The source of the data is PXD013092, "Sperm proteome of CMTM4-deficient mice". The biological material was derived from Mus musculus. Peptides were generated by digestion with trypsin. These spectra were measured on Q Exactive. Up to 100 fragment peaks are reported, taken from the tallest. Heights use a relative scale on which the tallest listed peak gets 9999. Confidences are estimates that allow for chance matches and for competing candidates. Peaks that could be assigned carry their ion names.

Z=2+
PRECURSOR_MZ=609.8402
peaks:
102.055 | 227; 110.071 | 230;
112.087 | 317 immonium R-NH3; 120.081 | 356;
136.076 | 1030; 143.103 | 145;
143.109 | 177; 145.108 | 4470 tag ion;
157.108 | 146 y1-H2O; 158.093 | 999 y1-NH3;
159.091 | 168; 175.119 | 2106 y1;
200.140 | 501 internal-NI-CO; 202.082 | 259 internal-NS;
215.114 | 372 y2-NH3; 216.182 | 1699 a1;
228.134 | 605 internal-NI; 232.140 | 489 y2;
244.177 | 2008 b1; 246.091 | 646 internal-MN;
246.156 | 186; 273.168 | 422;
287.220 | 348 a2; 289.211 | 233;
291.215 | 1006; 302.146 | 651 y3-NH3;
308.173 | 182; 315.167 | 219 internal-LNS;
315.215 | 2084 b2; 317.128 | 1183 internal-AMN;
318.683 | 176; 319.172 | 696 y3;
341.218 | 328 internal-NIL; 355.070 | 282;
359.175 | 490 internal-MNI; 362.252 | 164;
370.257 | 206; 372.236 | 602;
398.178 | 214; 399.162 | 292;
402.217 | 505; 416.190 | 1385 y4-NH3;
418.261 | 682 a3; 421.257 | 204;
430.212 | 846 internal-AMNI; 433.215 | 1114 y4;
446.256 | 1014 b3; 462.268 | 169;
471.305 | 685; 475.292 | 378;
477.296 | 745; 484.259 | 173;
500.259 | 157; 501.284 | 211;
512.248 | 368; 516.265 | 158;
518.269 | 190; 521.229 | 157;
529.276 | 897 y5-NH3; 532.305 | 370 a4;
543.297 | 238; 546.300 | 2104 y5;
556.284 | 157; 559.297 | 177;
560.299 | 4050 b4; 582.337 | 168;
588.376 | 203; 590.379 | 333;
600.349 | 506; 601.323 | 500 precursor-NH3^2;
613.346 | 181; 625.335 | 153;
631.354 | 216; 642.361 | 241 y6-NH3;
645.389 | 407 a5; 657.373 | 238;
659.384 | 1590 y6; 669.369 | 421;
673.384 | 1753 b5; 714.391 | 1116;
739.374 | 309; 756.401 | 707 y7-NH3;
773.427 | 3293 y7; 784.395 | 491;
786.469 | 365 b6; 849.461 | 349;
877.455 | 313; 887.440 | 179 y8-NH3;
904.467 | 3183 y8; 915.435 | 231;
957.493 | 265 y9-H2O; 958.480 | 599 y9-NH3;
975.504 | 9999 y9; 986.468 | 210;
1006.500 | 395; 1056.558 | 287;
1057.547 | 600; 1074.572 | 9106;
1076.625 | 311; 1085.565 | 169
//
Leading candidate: [iTRAQ4plex]-VAMNILNSGR
How sure: 0.99
Close rivals: nothing close
Modifications: an iTRAQ 4-plex tag on the N-terminus
Calculated monoisotopic mass: 1217.6672 Da
Precursor error: -1.1 ppm
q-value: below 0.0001
Order not fixed by the main ion series: none